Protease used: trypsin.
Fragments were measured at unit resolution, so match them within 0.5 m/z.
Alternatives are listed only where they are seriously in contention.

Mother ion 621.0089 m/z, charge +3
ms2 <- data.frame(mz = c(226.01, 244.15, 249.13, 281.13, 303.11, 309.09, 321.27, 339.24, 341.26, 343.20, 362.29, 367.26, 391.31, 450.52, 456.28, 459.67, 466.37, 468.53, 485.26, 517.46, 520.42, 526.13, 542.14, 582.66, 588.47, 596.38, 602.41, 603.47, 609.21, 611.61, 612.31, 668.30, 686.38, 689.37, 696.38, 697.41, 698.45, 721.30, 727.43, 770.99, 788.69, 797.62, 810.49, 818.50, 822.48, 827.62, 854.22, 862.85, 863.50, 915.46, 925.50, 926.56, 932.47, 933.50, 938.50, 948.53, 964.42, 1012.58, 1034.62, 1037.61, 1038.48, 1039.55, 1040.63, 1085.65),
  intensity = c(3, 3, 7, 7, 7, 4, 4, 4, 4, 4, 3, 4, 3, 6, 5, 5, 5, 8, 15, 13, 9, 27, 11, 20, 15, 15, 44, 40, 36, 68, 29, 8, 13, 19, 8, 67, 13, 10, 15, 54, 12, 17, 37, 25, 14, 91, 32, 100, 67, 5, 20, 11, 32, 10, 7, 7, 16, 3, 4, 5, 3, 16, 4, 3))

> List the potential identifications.
K[Label:13C(6)15N(2)]AISYDK[Label:13C(6)15N(2)]NDITQEAIK[Label:13C(6)15N(2)], near certain

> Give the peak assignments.
339.24	y3
391.31	b4-NH3
485.26	y12 3+
517.46	b9-H2O 2+
520.42	y9 2+
526.13	b9 2+ or b14-H2O 3+
582.66	b10 2+
588.47	y10 2+
596.38	y5
668.30	b6-H2O
686.38	b6
697.41	y6
698.45	y6 M+1
727.43	y12 2+
770.99	y13 2+
797.62	b14 2+
810.49	y7
818.50	y14-H2O 2+
822.48	b7
827.62	y14 2+
854.22	b15 2+
862.85	y15 2+
925.50	y8
926.56	y8 M+1
1039.55	y9
1040.63	y9 M+1